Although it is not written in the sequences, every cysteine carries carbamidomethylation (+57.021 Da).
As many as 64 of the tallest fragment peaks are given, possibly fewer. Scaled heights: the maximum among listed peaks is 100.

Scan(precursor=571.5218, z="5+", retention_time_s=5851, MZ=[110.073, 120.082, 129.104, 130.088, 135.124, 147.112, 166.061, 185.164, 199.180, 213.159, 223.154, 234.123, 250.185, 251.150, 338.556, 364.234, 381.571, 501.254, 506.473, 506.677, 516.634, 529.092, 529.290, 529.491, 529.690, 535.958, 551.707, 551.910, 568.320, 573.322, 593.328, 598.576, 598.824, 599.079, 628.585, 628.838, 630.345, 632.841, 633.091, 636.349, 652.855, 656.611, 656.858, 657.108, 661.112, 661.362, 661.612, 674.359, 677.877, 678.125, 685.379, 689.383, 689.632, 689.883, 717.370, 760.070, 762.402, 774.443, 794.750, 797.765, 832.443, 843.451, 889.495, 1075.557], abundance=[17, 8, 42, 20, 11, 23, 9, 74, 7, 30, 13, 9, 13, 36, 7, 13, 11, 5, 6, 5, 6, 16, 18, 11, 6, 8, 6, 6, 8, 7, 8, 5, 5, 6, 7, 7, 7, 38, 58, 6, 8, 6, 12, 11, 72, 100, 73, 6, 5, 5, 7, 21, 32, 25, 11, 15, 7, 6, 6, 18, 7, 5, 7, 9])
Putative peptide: VILHLKEDQTEYLEERRVKEVVK
Estimated probability: 0.99
PTMs: none; Calculated mass: 2852.5760 Da; Bond coverage: 12 of 22; Measured neutral mass: 2852.573 Da
Ions assigned: {"immonium H": 110.073, "y1-NH3": 130.088, "y1": 147.112, "a2": 185.164, "b2": 213.159, "y8 3+": 338.556, "internal ILH": 364.234, "y9 3+": 381.571, "y20 5+": 506.473, "y20 5+ M+1": 506.677, "y12 3+": 516.634, "y21 5+": 529.092, "y21 5+ M+1": 529.290, "y21 5+ M+2": 529.491, "y21 5+ M+3": 529.690, "y22 5+": 551.707, "y22 5+ M+1": 551.910, "y14 3+": 593.328, "y16 3+": 674.359, "y17 3+": 717.370, "y18 3+": 760.070, "y12 2+": 774.443, "y19 3+": 797.765, "y20 3+": 843.451, "y14 2+": 889.495, "y17 2+": 1075.557}

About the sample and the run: Sampled organism(s): Homo sapiens. Q-Exactive Plus LC-MS/MS proteomics of cell lysate; S1-S4 are fractions or sample sets, with 'Neg' and 'Pos' probably denoting set labels. Protein digestion was performed with trypsin. The fragmentation method was HCD.